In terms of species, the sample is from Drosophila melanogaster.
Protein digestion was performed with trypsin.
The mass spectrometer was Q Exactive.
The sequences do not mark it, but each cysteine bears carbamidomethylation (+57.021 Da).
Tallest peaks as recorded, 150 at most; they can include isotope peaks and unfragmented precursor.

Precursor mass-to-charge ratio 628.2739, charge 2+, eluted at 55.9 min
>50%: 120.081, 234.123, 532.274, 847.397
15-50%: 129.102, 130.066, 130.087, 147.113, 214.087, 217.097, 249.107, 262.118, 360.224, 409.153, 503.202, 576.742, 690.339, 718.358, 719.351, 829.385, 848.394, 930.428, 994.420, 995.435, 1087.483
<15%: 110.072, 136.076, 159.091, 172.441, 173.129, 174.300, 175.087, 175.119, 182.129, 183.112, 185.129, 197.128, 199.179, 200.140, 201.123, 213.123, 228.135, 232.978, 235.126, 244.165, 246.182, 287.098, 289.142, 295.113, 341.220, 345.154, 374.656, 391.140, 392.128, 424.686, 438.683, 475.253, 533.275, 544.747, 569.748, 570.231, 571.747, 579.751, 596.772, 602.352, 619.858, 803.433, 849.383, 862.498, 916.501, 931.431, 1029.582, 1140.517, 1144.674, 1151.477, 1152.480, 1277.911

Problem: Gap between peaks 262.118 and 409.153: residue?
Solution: Between the peaks lies a gap of 147.035, matching methionine (M) with oxidation, for which the residue mass is 147.035.

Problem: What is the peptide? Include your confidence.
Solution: NFM[Oxidation]EWGDNVK (0.99)

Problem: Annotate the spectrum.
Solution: Imm-F at 120.081 | y1-H2O at 129.102 | y1-NH3 at 130.087 | y1 at 147.113 | Imm-W at 159.091 | a2 at 234.123 | a2 isotope at 235.126 | y2 at 246.182 | b2 at 262.118 | int. GDN at 287.098 | int. FM[Oxidation] at 295.113 | b3-CH4SO at 345.154 | y3 at 360.224 | b3-H2O at 391.140 | b3-NH3 at 392.128 | b3 at 409.153 | y4 at 475.253 | y5 at 532.274 | y5 isotope at 533.275 | y6 at 718.358 | y7-H2O at 829.385 | y7 at 847.397 | y7 isotope at 848.394 | y8-CH4SO at 930.428 | y8-CH4SO isotope at 931.431 | y8 at 994.420

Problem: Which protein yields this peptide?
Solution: Dynein axonemal heavy chain 2 (kl-2, Q5LJP0), residues 123 to 132 (other genes whose proteins hold it: 1).